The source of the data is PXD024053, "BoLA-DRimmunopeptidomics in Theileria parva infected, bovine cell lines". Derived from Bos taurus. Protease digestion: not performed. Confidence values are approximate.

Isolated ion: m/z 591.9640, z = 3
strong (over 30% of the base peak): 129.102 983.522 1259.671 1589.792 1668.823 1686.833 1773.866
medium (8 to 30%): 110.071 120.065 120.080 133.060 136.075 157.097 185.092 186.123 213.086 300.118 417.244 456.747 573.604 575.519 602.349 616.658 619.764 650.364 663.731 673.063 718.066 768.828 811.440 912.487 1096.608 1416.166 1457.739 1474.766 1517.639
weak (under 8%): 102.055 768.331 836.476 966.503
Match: SPDSQYLATGTHVGKVN (99%)
Mods: none
Chemical formula: C76H120N22O27
Error: +0.5 ppm
Share of listed intensity explained: 65%
Observed mass: 1772.870 Da
Order taken from the database: S4-Q5, G10-V13, G14-V16
Assigned peaks:
immonium H: 110.071
y1: 133.060
immonium Y: 136.075
a2: 157.097
b2: 185.092
int GK: 186.123
int PD: 213.086
b3: 300.118
y4: 417.244
y9(2+): 456.747
y8: 811.440
y9: 912.487
y10-NH3: 966.503
y10: 983.522
y11: 1096.608
y12: 1259.671
y14-NH3: 1457.739
y14: 1474.766
y15: 1589.792
y16-H2O: 1668.823
y16: 1686.833
precursor: 1773.866